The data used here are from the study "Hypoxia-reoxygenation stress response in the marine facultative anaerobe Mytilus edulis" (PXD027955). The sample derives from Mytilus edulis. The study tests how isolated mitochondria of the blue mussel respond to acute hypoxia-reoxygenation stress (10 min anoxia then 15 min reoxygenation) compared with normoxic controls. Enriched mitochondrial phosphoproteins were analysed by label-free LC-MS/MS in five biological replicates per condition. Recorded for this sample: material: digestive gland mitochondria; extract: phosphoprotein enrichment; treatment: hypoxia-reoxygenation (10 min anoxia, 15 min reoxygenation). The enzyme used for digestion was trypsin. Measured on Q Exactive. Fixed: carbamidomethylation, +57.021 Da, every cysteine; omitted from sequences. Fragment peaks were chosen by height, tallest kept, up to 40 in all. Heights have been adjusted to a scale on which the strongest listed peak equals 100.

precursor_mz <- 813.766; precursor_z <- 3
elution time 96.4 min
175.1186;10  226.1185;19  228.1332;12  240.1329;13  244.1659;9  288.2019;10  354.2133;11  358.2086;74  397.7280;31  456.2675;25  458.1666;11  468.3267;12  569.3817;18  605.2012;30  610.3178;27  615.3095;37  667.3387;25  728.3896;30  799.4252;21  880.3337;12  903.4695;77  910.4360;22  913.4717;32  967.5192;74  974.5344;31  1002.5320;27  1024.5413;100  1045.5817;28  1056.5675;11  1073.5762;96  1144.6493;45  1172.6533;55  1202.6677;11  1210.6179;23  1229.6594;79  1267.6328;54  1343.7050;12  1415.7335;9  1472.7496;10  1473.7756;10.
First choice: RVVITSSCVAVGWGPAALAADPNK (secure)
Modifications: only the fixed ones
Calculated monoisotopic mass: 2438.2740 Da
Intensity explained: 74%
Cleavages seen: 13 of 23
Protein's organism: Mytilus edulis
Order taken from the database: R1-I4, S6-C8, P15-A16, A19-D21, P22-K24
Peak assignments:
int(GPA) 226.12
int(AVG) 228.13
int(PAA) 240.13
y3 358.21
b4 468.33
b5 569.38
y6 615.31
y7 728.39
y8 799.43
b8 903.47
y10 967.52
b9 1002.53
y11 1024.54
a10 1045.58
b10-NH3 1056.57
b10 1073.58
a11 1144.65
b11 1172.65
y12 1210.62
b12 1229.66
y13 1267.63
b13 1415.73
b14 1472.75